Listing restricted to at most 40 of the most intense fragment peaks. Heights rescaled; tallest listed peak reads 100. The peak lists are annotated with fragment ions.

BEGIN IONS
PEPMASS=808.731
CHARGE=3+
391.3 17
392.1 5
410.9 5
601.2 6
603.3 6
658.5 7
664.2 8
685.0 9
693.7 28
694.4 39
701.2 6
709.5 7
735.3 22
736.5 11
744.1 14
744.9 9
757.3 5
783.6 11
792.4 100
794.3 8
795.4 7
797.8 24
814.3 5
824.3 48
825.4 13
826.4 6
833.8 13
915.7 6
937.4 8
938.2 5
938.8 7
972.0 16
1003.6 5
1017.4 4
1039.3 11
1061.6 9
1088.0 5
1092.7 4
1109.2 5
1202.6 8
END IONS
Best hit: unknown
Neutral mass: 2423.171 Da

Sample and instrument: Biological source: Saccharomyces cerevisiae. Reduction (TCEP), alkylation (iodoacetamide), chloroform-methanol cleanup, trypsin digestion, Sep-Pak desalting, TMT 2-plex labelling, basic-pH C18 fractionation into super-fractions, nano-LC C18 on Orbitrap Fusion/Lumos with CID MS2 ion trap and SPS-HCD MS3 (multinotch). Conditions of this sample: run type: fraction series; method: TMT 2-plex, multinotch SPS-MS3, Orbitrap Fusion; fraction: super-fraction 3. Expect fragment mass errors of up to 0.5 m/z.